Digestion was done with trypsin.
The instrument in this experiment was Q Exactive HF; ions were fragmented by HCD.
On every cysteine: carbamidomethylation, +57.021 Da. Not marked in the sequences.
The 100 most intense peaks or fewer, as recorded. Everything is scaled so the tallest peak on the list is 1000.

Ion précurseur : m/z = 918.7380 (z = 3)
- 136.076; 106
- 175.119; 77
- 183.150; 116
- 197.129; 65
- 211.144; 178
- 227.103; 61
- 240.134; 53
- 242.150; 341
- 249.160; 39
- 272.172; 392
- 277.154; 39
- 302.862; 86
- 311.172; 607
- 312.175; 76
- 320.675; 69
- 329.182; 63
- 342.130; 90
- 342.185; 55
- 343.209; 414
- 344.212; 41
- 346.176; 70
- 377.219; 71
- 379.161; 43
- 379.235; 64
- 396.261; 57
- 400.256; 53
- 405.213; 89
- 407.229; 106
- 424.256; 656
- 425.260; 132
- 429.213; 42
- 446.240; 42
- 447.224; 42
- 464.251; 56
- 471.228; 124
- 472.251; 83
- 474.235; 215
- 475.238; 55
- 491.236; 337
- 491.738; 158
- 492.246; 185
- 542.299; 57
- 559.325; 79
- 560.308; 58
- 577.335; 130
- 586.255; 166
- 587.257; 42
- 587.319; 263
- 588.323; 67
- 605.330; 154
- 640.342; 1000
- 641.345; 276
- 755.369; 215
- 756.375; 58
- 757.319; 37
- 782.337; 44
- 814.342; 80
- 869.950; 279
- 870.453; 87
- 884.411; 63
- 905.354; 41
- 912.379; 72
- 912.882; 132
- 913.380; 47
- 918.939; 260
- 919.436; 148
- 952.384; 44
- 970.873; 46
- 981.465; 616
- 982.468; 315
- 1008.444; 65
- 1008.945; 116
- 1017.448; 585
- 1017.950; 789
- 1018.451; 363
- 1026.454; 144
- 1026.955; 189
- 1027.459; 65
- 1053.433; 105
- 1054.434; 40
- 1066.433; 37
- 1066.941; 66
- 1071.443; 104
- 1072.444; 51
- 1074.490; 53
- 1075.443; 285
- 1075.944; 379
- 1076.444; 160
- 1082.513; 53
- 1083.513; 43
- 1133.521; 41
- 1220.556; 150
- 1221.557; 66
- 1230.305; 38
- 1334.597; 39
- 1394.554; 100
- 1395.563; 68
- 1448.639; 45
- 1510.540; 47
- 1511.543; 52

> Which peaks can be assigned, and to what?
y(1) at 175.119, y(2) at 272.172, y(3) at 343.209, y(4) at 472.251, y(6) at 640.342, y(6)(2+) at 320.675, y(7) at 755.369, y(8) at 884.411, y(9) at 981.465, y(9)(2+) at 491.236, y(10) at 1082.513, y(21)(2+) at 1075.443, b(3) at 242.150, b(4) at 405.213, b(5) at 492.246, b(6) at 605.330, y(21)-H3PO4(2+) at 1026.454, y(21)-H2O(2+) at 1066.433, b(5)-H2O at 474.235, b(6)-H2O at 587.319, a(4) at 377.219, a(5) at 464.251, a(6) at 577.335, internal IP-CO at 183.150, internal IP at 211.144, internal PE at 227.103, internal IY-CO at 249.160, internal IY at 277.154, internal PED at 342.130, internal PIM at 342.185, internal PIME at 471.228, internal PIMED at 586.255, immonium Y at 136.076, y(3) 13C at 344.212, b(5)-H2O 13C at 475.238, y(9)(2+) 13C at 491.738, internal PIMED 13C at 587.257, b(6)-H2O 13C at 588.323, y(6) 13C at 641.345, y(7) 13C at 756.375, y(9) 13C at 982.468, y(21)-H3PO4(2+) 13C at 1026.955, y(21)-H3PO4(2+) 13C2 at 1027.459, y(21)-H2O(2+) 13C at 1066.941, y(21)(2+) 13C at 1075.944, y(21)(2+) 13C2 at 1076.444, y(10) 13C at 1083.513

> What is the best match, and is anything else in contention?
GAIYSIPIMEDGGGGSS[Phospho]TPEDPAEAPR - 0.85 / GAIYSIPIMEDGGGGS[Phospho]STPEDPAEAPR - 0.10
The site of the modification is ambiguous.

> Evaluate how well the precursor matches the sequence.
Computed m/z 918.7370, giving +1.1 ppm error.

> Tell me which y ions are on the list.
y1, y2, y3, y4, y6, y7, y8, y9, y10 and y21.